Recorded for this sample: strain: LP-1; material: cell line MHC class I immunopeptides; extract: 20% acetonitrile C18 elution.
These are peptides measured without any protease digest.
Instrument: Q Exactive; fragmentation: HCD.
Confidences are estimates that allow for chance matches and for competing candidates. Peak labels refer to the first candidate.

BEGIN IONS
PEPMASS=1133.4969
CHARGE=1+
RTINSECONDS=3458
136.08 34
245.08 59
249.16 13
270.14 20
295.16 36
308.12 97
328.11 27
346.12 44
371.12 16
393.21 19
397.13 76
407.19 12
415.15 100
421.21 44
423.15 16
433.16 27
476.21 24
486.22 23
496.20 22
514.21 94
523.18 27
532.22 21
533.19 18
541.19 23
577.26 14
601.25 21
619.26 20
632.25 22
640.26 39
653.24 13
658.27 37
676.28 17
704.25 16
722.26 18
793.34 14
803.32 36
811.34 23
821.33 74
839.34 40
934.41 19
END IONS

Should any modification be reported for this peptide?
Nope.

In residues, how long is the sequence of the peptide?
It contains 10 residues.

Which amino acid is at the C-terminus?
Tyrosine (Y).

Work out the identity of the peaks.
295.16,y2
245.08,b2
346.12,b3
433.16,b4
532.22,b5
619.26,b6
676.28,b7
839.34,b8
514.21,b5-H2O
601.25,b6-H2O
658.27,b7-H2O
821.33,b8-H2O
934.41,b9-H2O
811.34,a8
308.12,int(SGY)
407.19,int(VSGY)
421.21,int(SGYI)
136.08,immonium Y

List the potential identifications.
#1 DETSVSGYIY: 99%

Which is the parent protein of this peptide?
Regulator of nonsense transcripts 1 (UPF1, Q92900), residues 444 to 453.

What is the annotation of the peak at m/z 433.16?
m/z 433.16 is identified as b4, representing the first 4 residues (DETS), charge 1+.

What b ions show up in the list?
b2, b3, b4, b5, b6, b7 and b8.